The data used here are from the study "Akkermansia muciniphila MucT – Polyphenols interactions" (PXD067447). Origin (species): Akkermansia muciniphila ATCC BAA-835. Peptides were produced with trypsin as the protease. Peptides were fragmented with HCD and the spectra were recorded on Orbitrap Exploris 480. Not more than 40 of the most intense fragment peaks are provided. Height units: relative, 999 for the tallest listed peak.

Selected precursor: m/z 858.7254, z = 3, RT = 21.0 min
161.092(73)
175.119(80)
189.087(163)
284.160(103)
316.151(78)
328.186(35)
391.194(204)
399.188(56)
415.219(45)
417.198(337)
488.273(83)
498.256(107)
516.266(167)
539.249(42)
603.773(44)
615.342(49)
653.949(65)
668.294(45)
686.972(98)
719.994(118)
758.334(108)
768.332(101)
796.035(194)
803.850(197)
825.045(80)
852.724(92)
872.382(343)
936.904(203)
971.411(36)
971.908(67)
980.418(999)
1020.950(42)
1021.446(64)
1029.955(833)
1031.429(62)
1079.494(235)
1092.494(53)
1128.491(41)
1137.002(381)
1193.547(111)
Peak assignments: {"a2": 161.092, "y1": 175.119, "b2": 189.087, "b3-H2O": 284.160, "SLD internal": 316.151, "LDV internal": 328.186, "y3": 391.194, "b4-H2O": 399.188, "SLDV internal": 415.219, "b4": 417.198, "a5": 488.273, "b5-H2O": 498.256, "b5": 516.266, "y9^2+": 539.249, "y10^2+": 603.773, "b6": 615.342, "y11^2+": 668.294, "y20^3+": 758.334, "y13^2+": 768.332, "y21^3+": 796.035, "y14^2+": 803.850, "y22^3+": 825.045, "parent-H2O^3+": 852.724, "y15^2+": 872.382, "y16^2+": 936.904, "y17-H2O^2+": 971.411, "y17-NH3^2+": 971.908, "y17^2+": 980.418, "y18-H2O^2+": 1020.950, "y18-NH3^2+": 1021.446, "y18^2+": 1029.955, "y19^2+": 1079.494, "b20^2+": 1092.494, "y20-NH3^2+": 1128.491, "y20^2+": 1137.002, "y21^2+": 1193.547}
Proposed peptide: TSLDVVSEHAAEEESARQEDSER
P(correct): 0.99
Mods: none | Theoretical neutral mass: 2573.1477 Da | Error: +2.6 ppm | Explained intensity: 95% | Bonds covered: 15 of 22 | Species: Akkermansia muciniphila